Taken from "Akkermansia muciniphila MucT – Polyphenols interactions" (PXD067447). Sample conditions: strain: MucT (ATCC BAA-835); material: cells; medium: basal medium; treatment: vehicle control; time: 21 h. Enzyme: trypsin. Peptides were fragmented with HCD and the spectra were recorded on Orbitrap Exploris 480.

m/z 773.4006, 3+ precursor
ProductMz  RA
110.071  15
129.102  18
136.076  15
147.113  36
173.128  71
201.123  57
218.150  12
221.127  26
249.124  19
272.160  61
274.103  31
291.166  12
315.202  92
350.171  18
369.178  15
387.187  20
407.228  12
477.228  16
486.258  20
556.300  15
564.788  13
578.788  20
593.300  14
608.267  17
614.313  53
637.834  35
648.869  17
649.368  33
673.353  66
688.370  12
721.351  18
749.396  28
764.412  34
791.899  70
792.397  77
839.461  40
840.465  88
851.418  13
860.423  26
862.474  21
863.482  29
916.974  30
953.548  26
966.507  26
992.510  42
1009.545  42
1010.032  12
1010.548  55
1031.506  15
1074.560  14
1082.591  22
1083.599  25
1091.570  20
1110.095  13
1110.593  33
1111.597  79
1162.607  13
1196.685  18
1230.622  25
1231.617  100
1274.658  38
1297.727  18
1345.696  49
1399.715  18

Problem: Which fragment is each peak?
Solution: {"y1": 147.113, "y3": 291.166, "y5": 477.228, "y6": 608.267, "y7": 721.351, "y8": 792.397, "y10": 992.510, "y11": 1091.570, "y12": 1162.607, "y16(2+)": 791.899, "y17(2+)": 860.423, "y18(2+)": 916.974, "y19(2+)": 966.507, "b3": 274.103, "b4": 387.187, "b5": 486.258, "b11(2+)": 578.788, "b12(2+)": 614.313, "y1-H2O": 129.102, "y11-NH3": 1074.560, "y17-H2O(2+)": 851.418, "b4-H2O": 369.178, "imm. H": 110.071}

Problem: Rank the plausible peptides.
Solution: GDTLVIHPGEHAVSLALMGEGSK 0.99
Looks chimeric with: SIAYTFLYRDPAK (2+, m/z 772.91): b2 201.123, y2 218.150, b3 272.160, y3 315.202, y6 749.396, y7 862.474, y8 1009.545, y9 1110.593